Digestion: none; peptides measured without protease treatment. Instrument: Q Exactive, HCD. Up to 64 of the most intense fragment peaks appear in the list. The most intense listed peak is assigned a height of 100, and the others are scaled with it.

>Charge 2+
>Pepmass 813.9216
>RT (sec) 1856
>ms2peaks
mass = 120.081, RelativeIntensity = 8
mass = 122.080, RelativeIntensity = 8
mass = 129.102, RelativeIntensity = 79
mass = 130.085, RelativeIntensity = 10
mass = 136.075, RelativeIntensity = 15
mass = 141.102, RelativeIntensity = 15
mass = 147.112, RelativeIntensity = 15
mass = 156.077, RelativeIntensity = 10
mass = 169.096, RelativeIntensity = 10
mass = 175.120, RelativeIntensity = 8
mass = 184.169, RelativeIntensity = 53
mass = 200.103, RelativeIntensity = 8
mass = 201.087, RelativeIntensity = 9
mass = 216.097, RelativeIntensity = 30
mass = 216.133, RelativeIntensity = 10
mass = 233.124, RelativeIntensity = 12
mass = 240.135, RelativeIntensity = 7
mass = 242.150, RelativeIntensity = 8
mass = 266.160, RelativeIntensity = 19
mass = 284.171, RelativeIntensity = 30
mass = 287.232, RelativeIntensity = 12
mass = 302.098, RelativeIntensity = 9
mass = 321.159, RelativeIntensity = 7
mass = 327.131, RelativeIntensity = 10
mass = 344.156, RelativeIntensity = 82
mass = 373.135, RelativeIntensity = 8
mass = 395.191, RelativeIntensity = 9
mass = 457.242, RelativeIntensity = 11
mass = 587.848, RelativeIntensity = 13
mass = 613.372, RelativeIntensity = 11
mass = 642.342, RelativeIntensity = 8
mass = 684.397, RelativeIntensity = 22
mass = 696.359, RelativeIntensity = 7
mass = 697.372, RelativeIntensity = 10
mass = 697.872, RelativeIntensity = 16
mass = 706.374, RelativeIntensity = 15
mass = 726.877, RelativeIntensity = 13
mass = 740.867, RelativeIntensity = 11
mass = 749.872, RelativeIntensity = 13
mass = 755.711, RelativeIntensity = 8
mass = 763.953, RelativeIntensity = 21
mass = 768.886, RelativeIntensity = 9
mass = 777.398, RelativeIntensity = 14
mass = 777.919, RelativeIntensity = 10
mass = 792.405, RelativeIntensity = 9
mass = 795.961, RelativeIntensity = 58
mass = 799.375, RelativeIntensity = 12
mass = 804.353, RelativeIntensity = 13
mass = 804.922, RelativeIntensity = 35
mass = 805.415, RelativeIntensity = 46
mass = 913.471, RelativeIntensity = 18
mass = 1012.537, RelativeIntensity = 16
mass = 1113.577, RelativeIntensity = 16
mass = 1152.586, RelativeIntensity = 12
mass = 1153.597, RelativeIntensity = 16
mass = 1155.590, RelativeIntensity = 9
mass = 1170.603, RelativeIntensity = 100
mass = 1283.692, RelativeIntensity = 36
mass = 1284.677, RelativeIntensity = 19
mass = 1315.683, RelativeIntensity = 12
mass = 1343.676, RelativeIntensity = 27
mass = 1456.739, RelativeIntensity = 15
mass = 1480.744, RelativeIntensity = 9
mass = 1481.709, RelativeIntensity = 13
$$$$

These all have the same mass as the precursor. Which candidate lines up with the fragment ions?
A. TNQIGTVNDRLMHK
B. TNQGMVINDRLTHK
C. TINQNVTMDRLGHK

Best fit: A

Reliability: 0.99
Peak assignments: 1170.603 [y10], 344.156 [b3], 129.102 [y1-H2O], 805.415 [p-NH3²⁺], 1283.692 [y11], 804.922 [p-H2O²⁺], 284.171 [y2], 216.097 [b2], 1343.676 [b12], 684.397 [y5], 266.160 [y2-H2O], 913.471 [y7], 1012.537 [y8], 697.872 [y12-NH3²⁺], 1153.597 [y10-NH3], 1113.577 [y9], 147.112 [y1], 706.374 [y12²⁺], 1315.683 [a12], 1152.586 [y10-H2O], 457.242 [b4], 740.867 [b13²⁺], 697.372 [y12-H2O²⁺], 327.131 [b3-NH3], 130.085 [y1-NH3], 1480.744 [b13], 242.150 [QI internal], 642.342 [y11²⁺], 696.359 [b7-H2O]